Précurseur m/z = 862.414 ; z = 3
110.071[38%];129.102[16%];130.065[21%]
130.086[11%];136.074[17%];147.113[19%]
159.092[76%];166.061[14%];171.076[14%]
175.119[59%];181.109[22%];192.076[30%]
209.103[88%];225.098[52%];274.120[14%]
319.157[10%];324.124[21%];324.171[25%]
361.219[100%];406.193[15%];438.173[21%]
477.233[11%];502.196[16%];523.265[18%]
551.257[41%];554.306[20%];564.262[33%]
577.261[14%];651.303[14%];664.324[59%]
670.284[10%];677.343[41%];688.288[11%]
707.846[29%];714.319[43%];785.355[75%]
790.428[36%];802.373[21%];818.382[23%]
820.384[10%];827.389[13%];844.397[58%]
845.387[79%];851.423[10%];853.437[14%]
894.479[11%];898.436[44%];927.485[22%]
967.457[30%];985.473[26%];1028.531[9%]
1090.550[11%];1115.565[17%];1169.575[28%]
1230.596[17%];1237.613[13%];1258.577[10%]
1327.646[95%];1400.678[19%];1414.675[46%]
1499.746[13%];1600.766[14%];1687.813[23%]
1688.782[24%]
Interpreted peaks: 110.071 = imm H, 129.102 = y1-18, 130.086 = y1-17, 136.074 = imm Y, 147.113 = y1, 159.092 = imm W, 181.109 = a2, 209.103 = b2, 274.120 = y6-17(2+), 319.157 = y3, 406.193 = y4, 438.173 = b5, 477.233 = y5, 523.265 = a6, 551.257 = b6, 564.262 = y6, 664.324 = y13(2+), 677.343 = y7, 707.846 = y14(2+), 714.319 = b7, 785.355 = b8, 790.428 = y8, 844.397 = y16(2+), 898.436 = b9, 927.485 = y9, 967.457 = b10-18, 985.473 = b10, 1028.531 = y10, 1115.565 = y11, 1230.596 = y12, 1258.577 = b12, 1327.646 = y13, 1414.675 = y14, 1600.766 = y15
Putative IDs:
1. AHDGGIYAISWSPDSTHLLSASGDK | 0.99
Formula: C113H169N31O39 | From protein: WD repeat-containing protein 1 (WDR1, Q2KJH4) | Precursor neutral mass: 2584.220 Da

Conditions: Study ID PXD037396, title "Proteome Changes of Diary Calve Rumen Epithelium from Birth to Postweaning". Sample species: Bos taurus. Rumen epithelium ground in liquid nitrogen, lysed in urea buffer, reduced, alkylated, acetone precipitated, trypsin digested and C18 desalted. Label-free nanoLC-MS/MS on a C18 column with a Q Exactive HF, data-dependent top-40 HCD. Sample conditions: strain: Holstein; material: rumen epithelium. Digestion enzyme: trypsin. Mass spectrometer Q Exactive HF, fragmentation HCD.